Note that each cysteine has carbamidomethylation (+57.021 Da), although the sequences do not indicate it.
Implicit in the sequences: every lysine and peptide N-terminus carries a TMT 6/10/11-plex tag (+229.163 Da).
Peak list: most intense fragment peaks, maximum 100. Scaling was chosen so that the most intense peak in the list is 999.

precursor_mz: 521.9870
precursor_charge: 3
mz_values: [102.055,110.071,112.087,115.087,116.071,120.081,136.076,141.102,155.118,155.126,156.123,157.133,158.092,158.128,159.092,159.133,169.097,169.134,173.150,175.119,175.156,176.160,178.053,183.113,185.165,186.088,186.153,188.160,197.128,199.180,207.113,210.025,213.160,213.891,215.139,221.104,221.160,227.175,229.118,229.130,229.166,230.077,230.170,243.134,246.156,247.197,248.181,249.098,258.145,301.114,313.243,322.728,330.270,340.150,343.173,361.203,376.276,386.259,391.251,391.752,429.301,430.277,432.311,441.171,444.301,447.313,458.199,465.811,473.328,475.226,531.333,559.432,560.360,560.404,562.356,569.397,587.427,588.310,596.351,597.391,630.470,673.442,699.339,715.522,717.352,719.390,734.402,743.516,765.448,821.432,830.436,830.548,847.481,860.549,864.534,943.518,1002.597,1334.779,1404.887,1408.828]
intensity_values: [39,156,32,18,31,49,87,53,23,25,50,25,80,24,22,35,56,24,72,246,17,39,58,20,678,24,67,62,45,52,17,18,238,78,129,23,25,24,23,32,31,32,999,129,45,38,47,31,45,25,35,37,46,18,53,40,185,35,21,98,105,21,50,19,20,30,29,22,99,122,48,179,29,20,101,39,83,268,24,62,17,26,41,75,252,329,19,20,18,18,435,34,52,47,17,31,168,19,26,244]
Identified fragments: 376.276 = y1 +K, 562.356 = y2 +W, 734.402 = y4 +GD, 821.432 = y5 +S, 587.427 = b1 +K, 322.728 = b2++ +G, 743.516 = b3 +V, 830.548 = b4 +S, 1002.597 = b6 +GD, 559.432 = a1, 715.522 = a3, 159.092 = imm. W, 230.170 = cleaved tag
ID: KGVSGDWK
Chance of being right: 0.90
Modifications: only the fixed ones; Molecular formula: C63[13C]12H121N14[15N]3O18; Calculated mass: 1562.9389 Da

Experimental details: In terms of species, the sample is from Homo sapiens. Sample conditions: material: esophageal biopsy; multiplexed: Barrett's esophagus, paired adjacent normal and non-Barrett's control biopsies. Digest: trypsin. Instrument for these spectra: Q Exactive HF-X. The software merged each recognised isotope cluster into one peak at charge 1.